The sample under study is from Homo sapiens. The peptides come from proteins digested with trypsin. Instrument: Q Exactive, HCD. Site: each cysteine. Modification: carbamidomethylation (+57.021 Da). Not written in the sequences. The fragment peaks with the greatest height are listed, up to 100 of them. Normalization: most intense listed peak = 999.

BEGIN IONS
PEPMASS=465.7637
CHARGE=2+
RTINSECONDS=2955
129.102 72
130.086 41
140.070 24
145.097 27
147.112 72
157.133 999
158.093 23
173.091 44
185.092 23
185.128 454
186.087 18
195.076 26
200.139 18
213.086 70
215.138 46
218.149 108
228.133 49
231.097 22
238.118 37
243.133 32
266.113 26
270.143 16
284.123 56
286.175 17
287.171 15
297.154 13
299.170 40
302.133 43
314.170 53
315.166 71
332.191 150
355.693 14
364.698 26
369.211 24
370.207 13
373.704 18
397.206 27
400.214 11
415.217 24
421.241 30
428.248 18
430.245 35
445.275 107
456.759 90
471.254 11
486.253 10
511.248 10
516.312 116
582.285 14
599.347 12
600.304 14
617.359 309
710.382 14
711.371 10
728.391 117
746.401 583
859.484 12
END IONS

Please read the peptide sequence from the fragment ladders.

In neutral form, the 2+ precursor at m/z 465.7637 has a mass of 929.513 Da.

In the y series, reading runs from the C-terminus and begins at water plus a proton (19.018):
y1 147.112: +128.094 = K
y2 218.149: +71.037 = A
y3 332.191: +114.042 = N
y4 445.275: +113.084 = L/I
y5 516.312: +71.037 = A
y6 617.359: +101.047 = T
y7 746.401: +129.042 = E
y8 859.484: +113.083 = L/I
What remains between the final y ion and the whole peptide (MH+)? 71.04 = A

Start at 1.007 (a proton) and follow the b series from the N-terminus:
b2 185.128: +184.121 = a gap, perhaps A + L/I
b3 314.170: +129.042 = E
b4 415.217: +101.047 = T
b5 486.253: +71.036 = A

The peptide comes out as ALETALNAK, calculated mass 929.518 Da. Caveat: nothing in these steps tells L from I.

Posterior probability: 99%
Identified fragments:
m/z 147.112: y1
m/z 218.149: y2
m/z 332.191: y3
m/z 445.275: y4
m/z 516.312: y5
m/z 617.359: y6
m/z 746.401: y7
m/z 373.704: y7(2+)
m/z 859.484: y8
m/z 430.245: y8(2+)
m/z 185.128: b2
m/z 314.170: b3
m/z 415.217: b4
m/z 486.253: b5
m/z 129.102: y1-H2O
m/z 130.086: y1-NH3
m/z 200.139: y2-H2O
m/z 315.166: y3-NH3
m/z 428.248: y4-NH3
m/z 728.391: y7-H2O
m/z 364.698: y7-H2O(2+)
m/z 421.241: y8-H2O(2+)
m/z 397.206: b4-H2O
m/z 157.133: a2
m/z 286.175: a3
m/z 456.759: precursor-H2O(2+)
m/z 145.097: int TA-CO
m/z 158.093: int NA-CO
m/z 173.091: int TA
m/z 186.087: int NA
m/z 213.086: int ET-H2O
m/z 215.138: int LE-CO
m/z 228.133: int LN
m/z 231.097: int ET
m/z 243.133: int LE
m/z 284.123: int ETA-H2O
m/z 299.170: int ALN
m/z 302.133: int ETA
m/z 370.207: int ALNA
m/z 400.214: int TALN